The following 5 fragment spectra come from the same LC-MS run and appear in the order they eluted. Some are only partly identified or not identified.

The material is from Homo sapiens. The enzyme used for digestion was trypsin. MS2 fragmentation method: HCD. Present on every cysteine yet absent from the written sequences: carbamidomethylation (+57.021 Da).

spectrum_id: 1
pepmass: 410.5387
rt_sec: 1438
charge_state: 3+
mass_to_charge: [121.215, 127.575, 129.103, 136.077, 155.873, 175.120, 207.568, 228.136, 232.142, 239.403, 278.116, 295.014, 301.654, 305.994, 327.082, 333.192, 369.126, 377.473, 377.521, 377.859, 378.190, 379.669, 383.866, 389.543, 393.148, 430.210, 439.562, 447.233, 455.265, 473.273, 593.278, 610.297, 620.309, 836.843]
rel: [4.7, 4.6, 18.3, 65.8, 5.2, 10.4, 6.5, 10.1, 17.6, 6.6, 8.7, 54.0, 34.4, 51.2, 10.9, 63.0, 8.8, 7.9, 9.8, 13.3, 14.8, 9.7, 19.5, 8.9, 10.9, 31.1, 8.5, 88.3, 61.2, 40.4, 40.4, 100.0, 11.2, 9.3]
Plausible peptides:
1. KVSGTM(+15.99)YNTGR - confident
Order not shown by the fragments: K1-T5
Fragment assignments: y5 610.297 | y4 447.233 | imm. Y 136.077 | y3 333.192 | b5-H2O 455.265 | b5 473.273 | b6-H2O^2+ 301.654 | y4-NH3 430.210 | y2 232.142 | b6 620.309 | internal SGTM(+15.99) 393.148 | y1 175.120 | b5-H2O^2+ 228.136 | internal YN 278.116

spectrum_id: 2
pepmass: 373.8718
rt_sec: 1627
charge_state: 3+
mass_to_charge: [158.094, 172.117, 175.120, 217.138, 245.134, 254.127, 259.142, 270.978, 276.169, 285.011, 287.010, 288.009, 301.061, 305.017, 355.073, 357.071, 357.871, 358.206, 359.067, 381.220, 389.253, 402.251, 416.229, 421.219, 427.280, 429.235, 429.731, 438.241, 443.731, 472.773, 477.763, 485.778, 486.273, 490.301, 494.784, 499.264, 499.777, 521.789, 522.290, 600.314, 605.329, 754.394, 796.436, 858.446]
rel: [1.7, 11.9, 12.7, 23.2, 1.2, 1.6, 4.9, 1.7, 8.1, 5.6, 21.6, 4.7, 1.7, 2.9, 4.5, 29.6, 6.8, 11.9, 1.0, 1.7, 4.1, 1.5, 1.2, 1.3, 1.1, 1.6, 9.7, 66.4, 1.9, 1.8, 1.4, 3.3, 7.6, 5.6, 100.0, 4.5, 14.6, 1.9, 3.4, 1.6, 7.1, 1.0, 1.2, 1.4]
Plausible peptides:
1. MLNRDTITR - confident
Order not shown by the fragments: none
Fragment assignments: y8^2+ 494.784 | y7^2+ 438.241 | a2 217.138 | y1 175.120 | y7-NH3^2+ 429.731 | y2 276.169 | y8-NH3^2+ 486.273 | y5 605.329 | y4 490.301 | y2-NH3 259.142 | internal LNRD 499.264 | y3 389.253 | y8-H2O^2+ 485.778 | y1-NH3 158.094 | y6^2+ 381.220 | y7-H2O^2+ 429.235 | y7-NH3 858.446 | b2 245.134

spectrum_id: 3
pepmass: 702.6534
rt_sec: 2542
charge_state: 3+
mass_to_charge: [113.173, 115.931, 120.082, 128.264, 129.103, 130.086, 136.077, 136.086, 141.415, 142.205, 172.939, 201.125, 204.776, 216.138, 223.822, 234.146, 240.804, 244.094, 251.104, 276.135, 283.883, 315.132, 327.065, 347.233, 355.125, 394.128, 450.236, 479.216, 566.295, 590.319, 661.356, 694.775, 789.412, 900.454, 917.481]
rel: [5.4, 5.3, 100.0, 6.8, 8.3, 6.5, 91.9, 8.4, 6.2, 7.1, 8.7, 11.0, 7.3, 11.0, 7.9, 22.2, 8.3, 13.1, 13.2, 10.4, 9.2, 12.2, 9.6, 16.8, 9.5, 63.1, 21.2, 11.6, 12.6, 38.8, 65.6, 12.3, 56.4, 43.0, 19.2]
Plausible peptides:
1. YDDIEGAN(+0.98)YFQQANELSK - fairly confident
Order not shown by the fragments: Y1-D3, I4-F10, N14-E15, S17-K18
Fragment assignments: imm. F 120.082 | imm. Y 136.077 | y6 661.356 | b3 394.128 | y7 789.412 | y8-NH3 900.454 | y5 590.319 | y2 234.146 | y8-H2O^2+ 450.236 | y8 917.481 | y3 347.233 | a2 251.104 | internal NE 244.094 | internal ANE 315.132 | internal LS 201.125 | y2-H2O 216.138 | internal FQ 276.135 | y1-H2O 129.103 | y1-NH3 130.086

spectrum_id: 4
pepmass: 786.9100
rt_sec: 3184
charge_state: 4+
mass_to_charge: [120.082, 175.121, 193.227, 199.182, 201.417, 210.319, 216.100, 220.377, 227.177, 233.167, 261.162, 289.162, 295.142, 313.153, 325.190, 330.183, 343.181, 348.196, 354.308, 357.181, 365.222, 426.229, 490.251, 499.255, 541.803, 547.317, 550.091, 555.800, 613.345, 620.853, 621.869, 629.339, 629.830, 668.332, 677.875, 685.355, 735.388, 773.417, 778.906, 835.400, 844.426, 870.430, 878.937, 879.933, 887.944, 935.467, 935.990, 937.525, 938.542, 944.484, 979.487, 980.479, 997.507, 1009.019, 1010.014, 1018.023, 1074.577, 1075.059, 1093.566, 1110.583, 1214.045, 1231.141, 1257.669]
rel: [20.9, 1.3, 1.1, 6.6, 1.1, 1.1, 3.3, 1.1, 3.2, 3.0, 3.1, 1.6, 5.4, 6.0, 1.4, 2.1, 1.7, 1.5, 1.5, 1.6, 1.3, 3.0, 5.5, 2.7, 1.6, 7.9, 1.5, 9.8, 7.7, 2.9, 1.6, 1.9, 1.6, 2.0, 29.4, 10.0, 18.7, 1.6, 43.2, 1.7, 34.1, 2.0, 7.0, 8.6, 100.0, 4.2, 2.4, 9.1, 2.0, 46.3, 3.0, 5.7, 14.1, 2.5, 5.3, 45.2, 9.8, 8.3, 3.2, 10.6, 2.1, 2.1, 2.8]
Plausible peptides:
1. LLSQ(+0.98)NQPSQIFLSMSDNFRPVQPLNNR - tentative
2. LLSQN(+0.98)QPSQIFLSMSDNFRPVQPLNNR - doubtful
3. LLSQNQ(+0.98)PSQIFLSMSDNFRPVQPLNNR - doubtful
Fragment assignments, taking the likeliest candidate: y15^2+ 887.944 | y16^2+ 944.484 | y17^2+ 1018.023 | y13^2+ 778.906 | y14^2+ 844.426 | y11^2+ 677.875 | imm. F 120.082 | y12^2+ 735.388 | b9 997.507 | b10 1110.583 | b6 685.355 | y8 937.525 | y9^2+ 547.317 | y5 613.345 | y15-H2O^2+ 878.937 | a2 199.182 | internal QPS 313.153 | b9-NH3 980.479 | internal QPS-H2O 295.142 | internal SQ 216.100 | b10-NH3 1093.566 | b2 227.177 | internal IF 261.162 | b4-NH3 426.229 | internal IF-CO 233.167 | b9-H2O 979.487 | y10^2+ 620.853 | b11 1257.669 | y17-H2O^2+ 1009.019 | internal FLS-H2O 330.183 | b6-NH3 668.332 | y2 289.162 | internal FLS 348.196 | internal PVQ 325.190 | y1 175.121

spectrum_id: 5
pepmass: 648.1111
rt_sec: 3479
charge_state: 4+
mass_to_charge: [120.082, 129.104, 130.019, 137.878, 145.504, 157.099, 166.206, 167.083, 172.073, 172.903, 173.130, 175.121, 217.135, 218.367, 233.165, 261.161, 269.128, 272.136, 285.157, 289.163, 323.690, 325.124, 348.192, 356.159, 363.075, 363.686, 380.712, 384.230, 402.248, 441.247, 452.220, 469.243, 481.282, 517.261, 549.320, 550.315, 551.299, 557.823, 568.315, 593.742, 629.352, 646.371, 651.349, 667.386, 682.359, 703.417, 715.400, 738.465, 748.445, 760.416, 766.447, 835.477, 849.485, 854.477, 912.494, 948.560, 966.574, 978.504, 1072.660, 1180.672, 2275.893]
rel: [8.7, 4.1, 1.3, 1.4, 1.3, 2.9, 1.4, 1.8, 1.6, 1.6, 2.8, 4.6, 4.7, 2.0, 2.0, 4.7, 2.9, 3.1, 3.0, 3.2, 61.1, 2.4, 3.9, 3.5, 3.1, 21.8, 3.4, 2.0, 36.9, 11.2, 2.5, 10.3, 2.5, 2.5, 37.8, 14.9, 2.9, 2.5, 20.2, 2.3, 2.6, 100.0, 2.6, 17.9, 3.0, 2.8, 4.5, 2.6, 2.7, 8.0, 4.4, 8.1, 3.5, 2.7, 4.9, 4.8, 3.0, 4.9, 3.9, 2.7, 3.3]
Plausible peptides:
1. SPNGLVVVSIFIKVSDSSNPFLNR - confident
Order not shown by the fragments: S1-G4, S9-I10, F11-I12, K13-S18
Fragment assignments: y5 646.371 | y5^2+ 323.690 | y4 549.320 | y3 402.248 | b6 568.315 | b7 667.386 | a5 441.247 | b5 469.243 | imm. F 120.082 | b9-H2O 835.477 | y6 760.416 | y16^2+ 912.494 | b10-H2O 948.560 | internal IF 261.161 | y1 175.121 | b8 766.447 | internal SIF 348.192 | b4 356.159 | y6^2+ 380.712 | y2 289.163 | y2-NH3 272.136 | b10 966.574 | y12^2+ 682.359 | internal NGL 285.157 | a2 157.099 | internal PNG 269.128 | b8-H2O 748.445 | y5-NH3 629.352 | b5-NH3 452.220 | internal PNGLV 481.282 | internal IF-CO 233.165 | internal NGLV 384.230 | b2-H2O 167.083 | internal NG 172.073